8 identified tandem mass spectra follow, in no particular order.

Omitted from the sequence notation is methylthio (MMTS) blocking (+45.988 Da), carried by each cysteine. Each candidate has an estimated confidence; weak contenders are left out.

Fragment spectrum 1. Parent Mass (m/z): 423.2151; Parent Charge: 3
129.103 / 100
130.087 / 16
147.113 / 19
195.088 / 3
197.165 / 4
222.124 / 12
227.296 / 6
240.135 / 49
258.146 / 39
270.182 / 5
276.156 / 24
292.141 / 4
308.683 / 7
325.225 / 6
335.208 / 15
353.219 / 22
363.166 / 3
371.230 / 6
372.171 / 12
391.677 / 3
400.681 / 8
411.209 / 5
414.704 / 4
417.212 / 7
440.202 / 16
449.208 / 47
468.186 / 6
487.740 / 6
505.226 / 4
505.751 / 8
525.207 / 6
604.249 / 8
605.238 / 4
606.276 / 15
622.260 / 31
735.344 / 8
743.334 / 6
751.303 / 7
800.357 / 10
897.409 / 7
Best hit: EKLPGHTNDEK (prob. 0.99)
Interpreted peaks:
129.103 / 100 = y1-18
130.087 / 16 = y1-17
147.113 / 19 = y1
195.088 / 3 = int GH
197.165 / 4 = ?
222.124 / 12 = ?
227.296 / 6 = ?
240.135 / 49 = b2-18
258.146 / 39 = b2
270.182 / 5 = ?
276.156 / 24 = y2
292.141 / 4 = int PGH
308.683 / 7 = ?
325.225 / 6 = ?
335.208 / 15 = ?
353.219 / 22 = b3-18
363.166 / 3 = y6-18^2
371.230 / 6 = b3
372.171 / 12 = y6^2
391.677 / 3 = y7-18^2
400.681 / 8 = y7^2
411.209 / 5 = ?
414.704 / 4 = ?
417.212 / 7 = precursor-18^3
440.202 / 16 = y8-18^2
449.208 / 47 = y8^2
468.186 / 6 = int HTND
487.740 / 6 = b9-18^2
505.226 / 4 = y4
505.751 / 8 = y9^2
525.207 / 6 = ?
604.249 / 8 = ?
605.238 / 4 = ?
606.276 / 15 = y5
622.260 / 31 = int PGHTND
735.344 / 8 = ?
743.334 / 6 = y6
751.303 / 7 = ?
800.357 / 10 = y7
897.409 / 7 = y8

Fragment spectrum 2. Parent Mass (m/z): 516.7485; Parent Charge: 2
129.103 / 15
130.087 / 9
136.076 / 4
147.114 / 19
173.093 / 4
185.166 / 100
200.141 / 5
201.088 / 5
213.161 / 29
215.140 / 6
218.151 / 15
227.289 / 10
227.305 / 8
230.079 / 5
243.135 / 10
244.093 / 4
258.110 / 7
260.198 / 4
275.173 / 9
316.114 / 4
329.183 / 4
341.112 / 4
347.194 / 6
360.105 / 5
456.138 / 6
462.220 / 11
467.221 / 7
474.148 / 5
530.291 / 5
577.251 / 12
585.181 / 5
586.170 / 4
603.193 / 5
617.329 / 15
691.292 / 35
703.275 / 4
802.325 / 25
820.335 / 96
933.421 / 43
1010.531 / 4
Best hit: VLENDDEAK (prob. 0.90)
Interpreted peaks:
129.103 / 15 = y1-18
130.087 / 9 = y1-17
136.076 / 4 = ?
147.114 / 19 = y1
173.093 / 4 = int EA-28
185.166 / 100 = a2
200.141 / 5 = y2-18
201.088 / 5 = int EA
213.161 / 29 = b2
215.140 / 6 = int LE-28
218.151 / 15 = y2
227.289 / 10 = ?
227.305 / 8 = ?
230.079 / 5 = int ND
243.135 / 10 = int LE
244.093 / 4 = int EN
258.110 / 7 = ?
260.198 / 4 = ?
275.173 / 9 = ?
316.114 / 4 = int DEA
329.183 / 4 = y3-18
341.112 / 4 = ?
347.194 / 6 = y3
360.105 / 5 = int DDE
456.138 / 6 = ?
462.220 / 11 = y4
467.221 / 7 = ?
474.148 / 5 = int ENDD
530.291 / 5 = ?
577.251 / 12 = y5
585.181 / 5 = ?
586.170 / 4 = ?
603.193 / 5 = ?
617.329 / 15 = ?
691.292 / 35 = y6
703.275 / 4 = ?
802.325 / 25 = y7-18
820.335 / 96 = y7
933.421 / 43 = y8
1010.531 / 4 = ?

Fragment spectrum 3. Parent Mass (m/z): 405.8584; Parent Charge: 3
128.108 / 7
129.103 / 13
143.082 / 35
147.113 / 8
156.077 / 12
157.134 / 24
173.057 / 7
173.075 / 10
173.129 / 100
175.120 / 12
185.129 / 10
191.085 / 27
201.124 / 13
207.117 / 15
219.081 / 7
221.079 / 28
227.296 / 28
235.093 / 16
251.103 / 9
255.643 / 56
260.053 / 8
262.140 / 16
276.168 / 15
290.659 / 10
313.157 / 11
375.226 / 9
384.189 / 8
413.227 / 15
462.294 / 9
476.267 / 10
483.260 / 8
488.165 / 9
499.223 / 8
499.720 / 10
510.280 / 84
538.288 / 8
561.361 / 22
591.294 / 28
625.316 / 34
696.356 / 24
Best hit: SLQCIDPHTR (prob. 0.99)
Interpreted peaks:
128.108 / 7 = ?
129.103 / 13 = ?
143.082 / 35 = ?
147.113 / 8 = ?
156.077 / 12 = ?
157.134 / 24 = ?
173.057 / 7 = ?
173.075 / 10 = ?
173.129 / 100 = a2
175.120 / 12 = y1
185.129 / 10 = ?
191.085 / 27 = ?
201.124 / 13 = b2
207.117 / 15 = y3^2
219.081 / 7 = ?
221.079 / 28 = ?
227.296 / 28 = ?
235.093 / 16 = ?
251.103 / 9 = ?
255.643 / 56 = y4^2
260.053 / 8 = ?
262.140 / 16 = ?
276.168 / 15 = y2
290.659 / 10 = ?
313.157 / 11 = y5^2
375.226 / 9 = ?
384.189 / 8 = ?
413.227 / 15 = y3
462.294 / 9 = ?
476.267 / 10 = ?
483.260 / 8 = ?
488.165 / 9 = ?
499.223 / 8 = y8-18^2
499.720 / 10 = y8-17^2
510.280 / 84 = y4
538.288 / 8 = ?
561.361 / 22 = ?
591.294 / 28 = ?
625.316 / 34 = ?
696.356 / 24 = ?

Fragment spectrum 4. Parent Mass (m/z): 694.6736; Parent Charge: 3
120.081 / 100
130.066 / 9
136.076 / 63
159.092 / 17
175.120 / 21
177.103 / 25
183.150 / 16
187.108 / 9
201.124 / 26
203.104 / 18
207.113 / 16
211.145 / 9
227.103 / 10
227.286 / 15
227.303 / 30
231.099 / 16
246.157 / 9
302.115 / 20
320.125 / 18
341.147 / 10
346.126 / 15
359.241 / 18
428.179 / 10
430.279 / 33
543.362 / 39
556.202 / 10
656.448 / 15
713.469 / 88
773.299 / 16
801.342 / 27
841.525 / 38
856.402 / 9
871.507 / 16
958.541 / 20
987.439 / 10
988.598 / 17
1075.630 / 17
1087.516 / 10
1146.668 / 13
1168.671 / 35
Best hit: TEDPENSYASFQGLLALAR (prob. 0.99)
Interpreted peaks:
120.081 / 100 = immonium F
130.066 / 9 = ?
136.076 / 63 = immonium Y
159.092 / 17 = ?
175.120 / 21 = y1
177.103 / 25 = ?
183.150 / 16 = ?
187.108 / 9 = ?
201.124 / 26 = ?
203.104 / 18 = a2
207.113 / 16 = ?
211.145 / 9 = ?
227.103 / 10 = int PE
227.286 / 15 = ?
227.303 / 30 = ?
231.099 / 16 = b2
246.157 / 9 = y2
302.115 / 20 = ?
320.125 / 18 = ?
341.147 / 10 = int PEN
346.126 / 15 = b3
359.241 / 18 = y3
428.179 / 10 = int PENS
430.279 / 33 = y4
543.362 / 39 = y5
556.202 / 10 = ?
656.448 / 15 = y6
713.469 / 88 = y7
773.299 / 16 = b7
801.342 / 27 = ?
841.525 / 38 = y8
856.402 / 9 = ?
871.507 / 16 = ?
958.541 / 20 = ?
987.439 / 10 = ?
988.598 / 17 = y9
1075.630 / 17 = y10
1087.516 / 10 = ?
1146.668 / 13 = y11
1168.671 / 35 = ?

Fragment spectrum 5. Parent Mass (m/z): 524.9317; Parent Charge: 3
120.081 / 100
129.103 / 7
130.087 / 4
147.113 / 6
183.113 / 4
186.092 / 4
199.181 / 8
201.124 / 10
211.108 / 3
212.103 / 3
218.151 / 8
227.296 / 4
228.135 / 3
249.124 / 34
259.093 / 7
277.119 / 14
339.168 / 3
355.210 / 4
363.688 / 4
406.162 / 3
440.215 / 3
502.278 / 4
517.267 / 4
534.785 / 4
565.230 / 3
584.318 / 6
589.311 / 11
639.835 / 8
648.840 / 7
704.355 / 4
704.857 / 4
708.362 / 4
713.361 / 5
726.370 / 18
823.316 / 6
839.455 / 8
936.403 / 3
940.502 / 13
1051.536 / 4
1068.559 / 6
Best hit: FEEVQTIHSFHAK (prob. 0.99)
Interpreted peaks:
120.081 / 100 = immonium F
129.103 / 7 = y1-18
130.087 / 4 = y1-17
147.113 / 6 = y1
183.113 / 4 = ?
186.092 / 4 = ?
199.181 / 8 = ?
201.124 / 10 = y2-17
211.108 / 3 = ?
212.103 / 3 = ?
218.151 / 8 = y2
227.296 / 4 = ?
228.135 / 3 = int VQ
249.124 / 34 = a2
259.093 / 7 = int EE
277.119 / 14 = b2
339.168 / 3 = ?
355.210 / 4 = y3
363.688 / 4 = y6^2
406.162 / 3 = b3
440.215 / 3 = ?
502.278 / 4 = y4
517.267 / 4 = ?
534.785 / 4 = y9^2
565.230 / 3 = ?
584.318 / 6 = y10^2
589.311 / 11 = y5
639.835 / 8 = y11-18^2
648.840 / 7 = y11^2
704.355 / 4 = y12-18^2
704.857 / 4 = y12-18^2 M+1
708.362 / 4 = y6-18
713.361 / 5 = y12^2
726.370 / 18 = y6
823.316 / 6 = ?
839.455 / 8 = y7
936.403 / 3 = ?
940.502 / 13 = y8
1051.536 / 4 = y9-17
1068.559 / 6 = y9

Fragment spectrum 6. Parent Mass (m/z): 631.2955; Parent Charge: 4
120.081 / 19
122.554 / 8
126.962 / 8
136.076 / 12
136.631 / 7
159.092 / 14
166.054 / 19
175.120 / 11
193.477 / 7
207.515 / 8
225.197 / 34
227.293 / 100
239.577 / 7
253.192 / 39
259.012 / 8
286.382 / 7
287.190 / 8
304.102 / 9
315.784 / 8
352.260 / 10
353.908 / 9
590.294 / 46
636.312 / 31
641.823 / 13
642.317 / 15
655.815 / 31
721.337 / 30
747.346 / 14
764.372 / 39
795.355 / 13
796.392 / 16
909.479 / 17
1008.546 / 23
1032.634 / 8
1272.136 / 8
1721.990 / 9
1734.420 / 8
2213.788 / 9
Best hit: HLDTLHEYLGMMM[+15.9949]AVQGAFADR (prob. 0.85) / none of these (prob. 0.15)
Interpreted peaks:
120.081 / 19 = immonium F
122.554 / 8 = ?
126.962 / 8 = ?
136.076 / 12 = immonium Y
136.631 / 7 = ?
159.092 / 14 = ?
166.054 / 19 = ?
175.120 / 11 = y1
193.477 / 7 = ?
207.515 / 8 = ?
225.197 / 34 = ?
227.293 / 100 = ?
239.577 / 7 = ?
253.192 / 39 = ?
259.012 / 8 = ?
286.382 / 7 = ?
287.190 / 8 = ?
304.102 / 9 = ?
315.784 / 8 = ?
352.260 / 10 = ?
353.908 / 9 = ?
590.294 / 46 = b10^2
636.312 / 31 = y6
641.823 / 13 = ?
642.317 / 15 = ?
655.815 / 31 = b11^2
721.337 / 30 = b12^2
747.346 / 14 = y7-17
764.372 / 39 = y7
795.355 / 13 = ?
796.392 / 16 = ?
909.479 / 17 = ?
1008.546 / 23 = ?
1032.634 / 8 = ?
1272.136 / 8 = ?
1721.990 / 9 = ?
1734.420 / 8 = ?
2213.788 / 9 = ?

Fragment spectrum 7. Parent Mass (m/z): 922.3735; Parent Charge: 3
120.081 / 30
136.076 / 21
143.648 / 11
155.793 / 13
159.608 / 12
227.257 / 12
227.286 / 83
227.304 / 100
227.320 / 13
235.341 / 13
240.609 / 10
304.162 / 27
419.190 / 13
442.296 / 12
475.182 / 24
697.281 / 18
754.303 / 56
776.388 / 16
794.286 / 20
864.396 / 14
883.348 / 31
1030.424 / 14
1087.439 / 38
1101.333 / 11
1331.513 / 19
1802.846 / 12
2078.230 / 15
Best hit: SDSNAPLFNMEDIDEGFEGYDDER (prob. 0.90)
Interpreted peaks:
120.081 / 30 = immonium F
136.076 / 21 = immonium Y
143.648 / 11 = ?
155.793 / 13 = ?
159.608 / 12 = ?
227.257 / 12 = ?
227.286 / 83 = ?
227.304 / 100 = ?
227.320 / 13 = ?
235.341 / 13 = ?
240.609 / 10 = ?
304.162 / 27 = y2
419.190 / 13 = y3
442.296 / 12 = ?
475.182 / 24 = b5
697.281 / 18 = y5
754.303 / 56 = y6
776.388 / 16 = ?
794.286 / 20 = ?
864.396 / 14 = ?
883.348 / 31 = y7
1030.424 / 14 = y8
1087.439 / 38 = y9
1101.333 / 11 = ?
1331.513 / 19 = y11
1802.846 / 12 = ?
2078.230 / 15 = ?

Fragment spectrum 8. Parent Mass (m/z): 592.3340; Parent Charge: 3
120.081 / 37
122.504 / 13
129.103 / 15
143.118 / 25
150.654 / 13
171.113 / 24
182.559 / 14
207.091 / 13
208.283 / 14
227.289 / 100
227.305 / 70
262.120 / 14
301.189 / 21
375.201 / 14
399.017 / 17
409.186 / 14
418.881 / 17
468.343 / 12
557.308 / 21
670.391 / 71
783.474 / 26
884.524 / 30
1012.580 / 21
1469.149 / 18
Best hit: VAAFNFLQTLLQQGPK (prob. 0.90)
Interpreted peaks:
120.081 / 37 = immonium F
122.504 / 13 = ?
129.103 / 15 = y1-18
143.118 / 25 = a2
150.654 / 13 = ?
171.113 / 24 = b2
182.559 / 14 = ?
207.091 / 13 = ?
208.283 / 14 = ?
227.289 / 100 = ?
227.305 / 70 = ?
262.120 / 14 = int FN
301.189 / 21 = y3
375.201 / 14 = ?
399.017 / 17 = ?
409.186 / 14 = int FNF
418.881 / 17 = ?
468.343 / 12 = ?
557.308 / 21 = y5
670.391 / 71 = y6
783.474 / 26 = y7
884.524 / 30 = y8
1012.580 / 21 = y9
1469.149 / 18 = ?

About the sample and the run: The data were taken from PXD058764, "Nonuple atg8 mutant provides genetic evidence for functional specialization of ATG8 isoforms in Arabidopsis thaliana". The sample is from Arabidopsis thaliana. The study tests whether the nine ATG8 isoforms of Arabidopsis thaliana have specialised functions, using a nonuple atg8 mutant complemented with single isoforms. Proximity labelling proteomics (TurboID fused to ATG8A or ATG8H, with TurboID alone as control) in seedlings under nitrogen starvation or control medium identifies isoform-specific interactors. Conditions of this sample: strain: Col-0; material: seedlings, 7-day-old; extract: streptavidin pull-down of biotinylated proteins, on-bead trypsin digest. The peptides result from digestion with trypsin. Instrument used: Orbitrap Exploris 480. Fragmentation used: HCD.